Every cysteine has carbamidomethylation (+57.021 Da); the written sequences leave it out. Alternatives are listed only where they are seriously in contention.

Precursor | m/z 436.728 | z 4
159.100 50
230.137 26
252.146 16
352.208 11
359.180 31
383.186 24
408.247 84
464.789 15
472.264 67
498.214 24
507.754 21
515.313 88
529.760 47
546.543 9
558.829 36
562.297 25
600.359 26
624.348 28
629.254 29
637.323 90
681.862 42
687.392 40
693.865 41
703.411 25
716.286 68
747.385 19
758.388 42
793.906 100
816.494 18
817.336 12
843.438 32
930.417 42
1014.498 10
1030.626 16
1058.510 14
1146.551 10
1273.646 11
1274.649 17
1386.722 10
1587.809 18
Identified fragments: y6 (703.411), z1 (159.100), z2 (230.137), z3 (359.180), z4 (472.264), z5 (600.359), z6 (687.392), z7^2 (408.247), z8^2 (464.789), z9^2 (515.313), z10^2 (558.829), z11^2 (624.348), z12^2 (681.862), z13^2 (747.385), c2 (252.146), c3 (383.186), c4 (498.214), c5 (629.254), c6 (716.286), c7 (817.336), c8 (930.417), c9 (1058.510), c9^2 (529.760), c11 (1273.646), c11^2 (637.323), c12 (1386.722), c12^2 (693.865), c13^2 (758.388), c14^2 (793.906), z7+H (816.494), z9+H (1030.626)
Candidate peptides:
1. HPMDMSTIKSKLEAR (high, 99%)
Chemical formula: C73H126N22O23S2
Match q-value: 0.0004
From protein: Bromodomain-containing protein 4 (BRD4, O60885)
Protein positions: 396-410
Precursor neutral mass: 1742.883 Da
Residues whose order the peaks leave open: H1-P2

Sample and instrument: Species of origin: Homo sapiens. Experimental condition: strain: HEK293T; material: Myc-BRD4 immunoprecipitate gel band; genotype: overexpression of Myc-BRD4. Digested with trypsin. Fragmentation was carried out by ETD, with Orbitrap Fusion Lumos as the instrument.